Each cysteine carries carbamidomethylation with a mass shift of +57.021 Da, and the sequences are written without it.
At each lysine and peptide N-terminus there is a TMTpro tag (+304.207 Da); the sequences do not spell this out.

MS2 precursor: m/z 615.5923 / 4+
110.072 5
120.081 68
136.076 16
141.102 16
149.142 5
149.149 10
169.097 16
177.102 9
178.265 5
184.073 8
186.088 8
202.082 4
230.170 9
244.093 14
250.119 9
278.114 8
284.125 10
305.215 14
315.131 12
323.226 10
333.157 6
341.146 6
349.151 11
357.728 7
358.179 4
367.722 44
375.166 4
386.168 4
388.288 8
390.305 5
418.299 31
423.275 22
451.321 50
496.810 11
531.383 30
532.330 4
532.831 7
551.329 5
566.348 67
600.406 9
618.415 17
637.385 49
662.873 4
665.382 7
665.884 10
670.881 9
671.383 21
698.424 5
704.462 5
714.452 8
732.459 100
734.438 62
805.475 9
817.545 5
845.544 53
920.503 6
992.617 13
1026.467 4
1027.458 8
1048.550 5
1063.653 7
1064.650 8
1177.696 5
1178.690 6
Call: LLSNLFANYAGADAPADK (confidence 99%)
Modifications: only the fixed ones
Chemical formula: C99[13C]14H177N23[15N]4O33
Theoretical neutral mass: 2458.3353 Da
Mass error: +1.9 ppm
Backbone bonds with an ion: 14 of 17
Species: Mus musculus
Neutral mass: 2458.340 Da
Identified fragments:
ion	m/z
y1 +K	451.321
y2 +D	566.348
y3 +A	637.385
y4 +P	734.438
y4^2	367.722
y5 +A	805.475
y6 +D	920.503
b1 +L	418.299
b2 +L	531.383
b3 +S	618.415
b4 +N	732.459
b5 +L	845.544
b6 +F	992.617
b7 +A	1063.653
b8 +N	1177.696
b3-18	600.406
b4-18	714.452
a1	390.305
a4	704.462
a5	817.545
int(AP-28)	141.102
int(AP)	169.097
int(SN-18)	184.073
int(AN)	186.088
int(SN)	202.082
int(GAD)	244.093
int(NY-28)	250.119
int(NY)	278.114
int(DAP)	284.125
int(AGAD)	315.131
int(FAN)	333.157
int(ANY)	349.151
imm F	120.081
imm Y	136.076
whole tag	305.215
b7 isotope	1064.650
b8 isotope	1178.690

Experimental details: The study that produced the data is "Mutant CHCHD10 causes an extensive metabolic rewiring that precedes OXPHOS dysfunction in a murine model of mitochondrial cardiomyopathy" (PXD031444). Source organism: Mus musculus. Experimental condition: material: heart. Peptides were produced with trypsin as the protease. Which instrument and fragmentation? Orbitrap Fusion Lumos and HCD.